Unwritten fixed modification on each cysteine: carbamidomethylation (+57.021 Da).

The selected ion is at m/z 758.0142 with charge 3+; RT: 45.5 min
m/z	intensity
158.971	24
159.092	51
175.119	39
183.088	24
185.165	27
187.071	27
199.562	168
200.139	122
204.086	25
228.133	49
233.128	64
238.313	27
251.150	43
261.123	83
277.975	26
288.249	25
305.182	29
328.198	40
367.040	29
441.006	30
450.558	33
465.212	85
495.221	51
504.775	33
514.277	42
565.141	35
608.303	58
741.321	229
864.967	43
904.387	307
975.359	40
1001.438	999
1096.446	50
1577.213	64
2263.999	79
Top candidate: AKQWCQANGNLPYFECSAK - probable, 90%
PTMs: only the fixed ones; Theoretical neutral mass: 2271.0201 Da; Mass error: +0.3 ppm; Share of listed intensity explained: 68%; Bond coverage: 8 of 18; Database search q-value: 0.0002; Source protein: Putative rab9 and (G4V6R4); Taxon: Schistosoma mansoni; Precursor neutral mass: 2271.021 Da; Residues the ladder does not order: A1-K2, C5-L11, F14-E15, S17-K19
Peak labels:
305.182  y3
465.212  y4
741.321  y6
904.387  y7
1001.438  y8
200.139  b2
328.198  b3
514.277  b4
228.133  int(NL)
233.128  int(PY-CO)
261.123  int(PY)
159.092  Imm-W

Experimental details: The sample is from Schistosoma mansoni. Experimental condition: material: esophageal fragment; time: adult, 45 days after mouse infection. Enzyme used for proteolysis: trypsin.